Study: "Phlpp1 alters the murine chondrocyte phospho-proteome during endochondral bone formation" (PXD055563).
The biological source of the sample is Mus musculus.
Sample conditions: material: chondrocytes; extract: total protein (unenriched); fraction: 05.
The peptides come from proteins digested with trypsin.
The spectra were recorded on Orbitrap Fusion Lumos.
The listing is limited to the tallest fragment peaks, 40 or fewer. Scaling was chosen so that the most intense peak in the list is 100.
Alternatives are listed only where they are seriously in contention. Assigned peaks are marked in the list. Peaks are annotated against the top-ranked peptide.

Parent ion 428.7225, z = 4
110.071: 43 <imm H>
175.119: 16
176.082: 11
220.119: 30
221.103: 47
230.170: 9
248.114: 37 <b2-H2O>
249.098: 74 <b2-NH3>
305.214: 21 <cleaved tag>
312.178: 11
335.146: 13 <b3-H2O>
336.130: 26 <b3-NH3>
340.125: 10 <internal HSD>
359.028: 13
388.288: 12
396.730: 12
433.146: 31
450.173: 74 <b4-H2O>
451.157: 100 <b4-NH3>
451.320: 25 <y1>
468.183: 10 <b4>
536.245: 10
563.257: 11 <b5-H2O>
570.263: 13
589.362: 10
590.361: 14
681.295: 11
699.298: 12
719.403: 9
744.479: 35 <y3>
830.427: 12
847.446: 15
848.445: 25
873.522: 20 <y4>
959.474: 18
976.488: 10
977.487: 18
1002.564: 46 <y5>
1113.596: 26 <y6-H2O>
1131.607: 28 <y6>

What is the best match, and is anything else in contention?
QHSDLEEEHRK[+304.2071], 0.99

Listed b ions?
b4.

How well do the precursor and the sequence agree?
Against the calculated m/z of 428.7225, the error is -0.1 ppm.

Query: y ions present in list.
y1, y3, y4, y5 and y6.